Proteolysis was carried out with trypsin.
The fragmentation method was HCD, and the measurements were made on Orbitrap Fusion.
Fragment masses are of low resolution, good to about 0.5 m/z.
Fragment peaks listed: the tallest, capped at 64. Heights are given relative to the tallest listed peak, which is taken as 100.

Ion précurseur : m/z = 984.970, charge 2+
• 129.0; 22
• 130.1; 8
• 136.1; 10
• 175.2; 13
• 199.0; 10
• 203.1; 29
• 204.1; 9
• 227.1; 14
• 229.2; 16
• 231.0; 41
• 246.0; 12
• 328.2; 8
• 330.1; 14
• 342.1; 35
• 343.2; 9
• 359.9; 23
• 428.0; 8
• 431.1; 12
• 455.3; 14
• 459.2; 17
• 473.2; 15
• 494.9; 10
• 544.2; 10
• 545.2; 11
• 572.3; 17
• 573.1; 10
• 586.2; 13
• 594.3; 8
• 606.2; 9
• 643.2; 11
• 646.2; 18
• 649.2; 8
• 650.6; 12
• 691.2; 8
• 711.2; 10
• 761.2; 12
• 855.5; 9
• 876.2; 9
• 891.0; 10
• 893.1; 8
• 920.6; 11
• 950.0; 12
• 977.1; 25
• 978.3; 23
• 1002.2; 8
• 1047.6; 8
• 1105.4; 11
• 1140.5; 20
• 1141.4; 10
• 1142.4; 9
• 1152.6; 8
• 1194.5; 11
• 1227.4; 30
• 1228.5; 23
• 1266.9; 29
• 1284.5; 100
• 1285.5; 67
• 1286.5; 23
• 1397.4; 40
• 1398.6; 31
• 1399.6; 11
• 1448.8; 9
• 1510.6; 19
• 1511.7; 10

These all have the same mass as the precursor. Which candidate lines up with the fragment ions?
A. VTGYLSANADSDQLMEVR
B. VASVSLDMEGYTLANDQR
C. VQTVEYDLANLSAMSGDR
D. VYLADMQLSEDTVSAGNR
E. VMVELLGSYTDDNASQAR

Option E. Matched b and y ions per candidate: 3 for A, 3 for B, 3 for C, 1 for D and 16 for E.

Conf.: 99%
Assignments:
136.1,Y immonium
175.2,y_1
203.1,a_2
231.0,b_2
246.0,y_2
330.1,b_3
431.1,a_4
459.2,b_4
544.2,a_5
572.3,b_5
643.2,y_12^2+
646.2,y_6
761.2,y_7
876.2,y_8
1140.5,y_10
1141.4,y_10 iso1
1227.4,y_11
1228.5,y_11 iso1
1284.5,y_12
1285.5,y_12 iso1
1397.4,y_13
1398.6,y_13 iso1
1510.6,y_14
1511.7,y_14 iso1